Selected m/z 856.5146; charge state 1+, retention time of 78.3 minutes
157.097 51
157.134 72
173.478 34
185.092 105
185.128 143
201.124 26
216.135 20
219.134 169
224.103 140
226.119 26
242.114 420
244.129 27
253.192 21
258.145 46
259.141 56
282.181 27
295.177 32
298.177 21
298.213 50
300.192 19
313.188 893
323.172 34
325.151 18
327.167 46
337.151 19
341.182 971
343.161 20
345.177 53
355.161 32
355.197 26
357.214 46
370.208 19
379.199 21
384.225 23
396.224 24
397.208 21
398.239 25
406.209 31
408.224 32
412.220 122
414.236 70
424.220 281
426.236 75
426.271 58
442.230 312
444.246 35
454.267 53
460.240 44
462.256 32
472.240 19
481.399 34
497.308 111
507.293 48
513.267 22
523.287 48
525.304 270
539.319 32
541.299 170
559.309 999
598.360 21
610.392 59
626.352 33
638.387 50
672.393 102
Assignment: ALIPSGVTV - very high, 99%
Modified residues: none; Monoisotopic mass: 855.5066 Da; Mass error: +0.9 ppm; Taxon: Homo sapiens; Precursor neutral mass: 855.507 Da
Peaks accounted for: 219.134 [y2], 462.256 [y5], 559.309 [y6], 672.393 [y7], 185.128 [b2], 298.213 [b3], 539.319 [b6], 638.387 [b7], 201.124 [y2-18], 300.192 [y3-18], 357.214 [y4-18], 444.246 [y5-18], 541.299 [y6-18], 157.134 [a2], 610.392 [a7], 224.103 [int PSG-18], 226.119 [int SGV-18], 242.114 [int PSG], 244.129 [int SGV], 258.145 [int GVT], 298.177 [int IPS], 341.182 [int PSGV], 345.177 [int SGVT], 355.197 [int IPSG], 442.230 [int PSGVT]

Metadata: organism=Homo sapiens. The peptides were measured without protease digestion. Data were collected on Orbitrap Fusion.